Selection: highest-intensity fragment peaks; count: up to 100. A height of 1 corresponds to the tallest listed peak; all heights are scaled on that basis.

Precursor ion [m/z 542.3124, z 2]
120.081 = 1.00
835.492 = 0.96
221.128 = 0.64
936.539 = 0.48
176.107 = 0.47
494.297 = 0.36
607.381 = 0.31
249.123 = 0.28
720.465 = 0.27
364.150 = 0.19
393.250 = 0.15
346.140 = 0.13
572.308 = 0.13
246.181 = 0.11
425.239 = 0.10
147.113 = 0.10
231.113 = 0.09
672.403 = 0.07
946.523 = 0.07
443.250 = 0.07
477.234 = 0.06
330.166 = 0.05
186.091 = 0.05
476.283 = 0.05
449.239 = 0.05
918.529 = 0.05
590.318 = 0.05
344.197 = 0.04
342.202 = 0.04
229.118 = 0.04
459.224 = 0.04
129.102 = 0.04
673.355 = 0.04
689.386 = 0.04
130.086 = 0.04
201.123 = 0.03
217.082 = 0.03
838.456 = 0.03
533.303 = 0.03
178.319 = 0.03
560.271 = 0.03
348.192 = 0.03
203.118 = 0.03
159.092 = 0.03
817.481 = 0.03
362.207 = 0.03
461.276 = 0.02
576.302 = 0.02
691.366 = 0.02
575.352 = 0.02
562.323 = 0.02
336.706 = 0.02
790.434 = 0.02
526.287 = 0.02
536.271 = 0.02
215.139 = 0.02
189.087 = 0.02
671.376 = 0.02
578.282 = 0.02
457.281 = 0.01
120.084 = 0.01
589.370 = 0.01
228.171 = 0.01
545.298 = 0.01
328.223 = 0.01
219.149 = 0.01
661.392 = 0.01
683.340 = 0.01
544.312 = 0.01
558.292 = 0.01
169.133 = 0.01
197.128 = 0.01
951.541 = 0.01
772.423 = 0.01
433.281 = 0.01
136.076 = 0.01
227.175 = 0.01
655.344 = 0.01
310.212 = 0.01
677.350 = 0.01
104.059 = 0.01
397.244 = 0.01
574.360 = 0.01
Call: FTDLITFVK (probable)
Modifications: none
Formula: C53H82N10O14
Calculated monoisotopic mass: 1082.6012 Da
Mass error: +8.3 ppm
Intensity explained: 82%
Cleavages seen: 8 of 8
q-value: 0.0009
Precursor neutral mass: 1082.610 Da
Termini: one end was not made by the enzyme
Fragment annotation: 147.113 = y_1, 246.181 = y_2, 393.250 = y_3, 494.297 = y_4, 607.381 = y_5, 720.465 = y_6, 835.492 = y_7, 936.539 = y_8, 249.123 = b_2, 364.150 = b_3, 477.234 = b_4, 590.318 = b_5, 691.366 = b_6, 129.102 = y_1-H2O, 130.086 = y_1-NH3, 228.171 = y_2-H2O, 476.283 = y_4-H2O, 589.370 = y_5-H2O, 817.481 = y_7-H2O, 918.529 = y_8-H2O, 231.113 = b_2-H2O, 346.140 = b_3-H2O, 459.224 = b_4-H2O, 572.308 = b_5-H2O, 673.355 = b_6-H2O, 221.128 = a_2, 449.239 = a_4, 562.323 = a_5, 533.303 = prec-H2O++, 189.087 = int(TD-CO), 197.128 = int(IT-H2O), 201.123 = int(DL-CO), 215.139 = int(IT), 217.082 = int(TD), 227.175 = int(LI), 229.118 = int(DL), 310.212 = int(LIT-H2O), 328.223 = int(LIT), 330.166 = int(TDL), 342.202 = int(DLI), 344.197 = int(ITF-H2O), 348.192 = int(TFV), 362.207 = int(ITF), 443.250 = int(TDLI), 461.276 = int(ITFV), 120.081 = F immonium

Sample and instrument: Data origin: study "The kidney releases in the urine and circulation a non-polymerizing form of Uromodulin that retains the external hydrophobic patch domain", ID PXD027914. Conditions of this sample: organism: Homo sapiens; method: Orbitrap Fusion Lumos, trypsin digest, EThcD. Digestion of the proteins employed trypsin. Fragmentation: HCD.